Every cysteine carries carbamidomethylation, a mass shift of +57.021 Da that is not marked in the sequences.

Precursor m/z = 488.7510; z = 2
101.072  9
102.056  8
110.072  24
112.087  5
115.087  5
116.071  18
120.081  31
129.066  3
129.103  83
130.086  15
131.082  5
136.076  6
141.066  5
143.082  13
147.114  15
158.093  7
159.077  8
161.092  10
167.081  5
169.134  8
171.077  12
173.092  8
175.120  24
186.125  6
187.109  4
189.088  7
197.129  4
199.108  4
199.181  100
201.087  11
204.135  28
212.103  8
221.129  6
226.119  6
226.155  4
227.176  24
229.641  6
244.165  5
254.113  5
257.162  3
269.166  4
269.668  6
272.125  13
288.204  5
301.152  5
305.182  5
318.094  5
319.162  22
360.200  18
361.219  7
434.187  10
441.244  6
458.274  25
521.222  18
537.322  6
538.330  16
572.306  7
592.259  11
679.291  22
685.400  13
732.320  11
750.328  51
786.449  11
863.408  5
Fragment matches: y1 +K = 147.114, y2 +G = 204.135, y3 +D = 319.162, y4 +D = 434.187, y5 +S = 521.222, y6 +A = 592.259, y7 +S = 679.291, y8 +A = 750.328, y9 +I = 863.408, b2 +LI = 227.176, y1-H2O = 129.103, y1-NH3 = 130.086, y2-H2O = 186.125, y2-NH3 = 187.109, y3-H2O = 301.152, y8-H2O = 732.320, a2 = 199.181, int(SDD) = 318.094
Peptide: LIASASDDGK
Confidence: 0.99
Modified residues: none
Chemical formula: C40H69N11O17
Mass error: +0.2 ppm
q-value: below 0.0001
From protein: Coronin (crn, Q7RXM4)
Position in protein: 96-105
Taxon: Neurospora crassa
Neutral mass: 975.487 Da
Residues the ladder does not order: none

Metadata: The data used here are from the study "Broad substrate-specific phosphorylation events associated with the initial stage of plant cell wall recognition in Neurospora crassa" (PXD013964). The biological material was derived from Neurospora crassa. Conditions of this sample: strain: FGSC 2489; genotype: wild type; medium: Vogel's salts, pre-grown on 2% sucrose; treatment: D-xylose; dose: 2 mM; time: 2 minute. The sample was digested using trypsin. Tandem mass spectra were obtained on Q Exactive.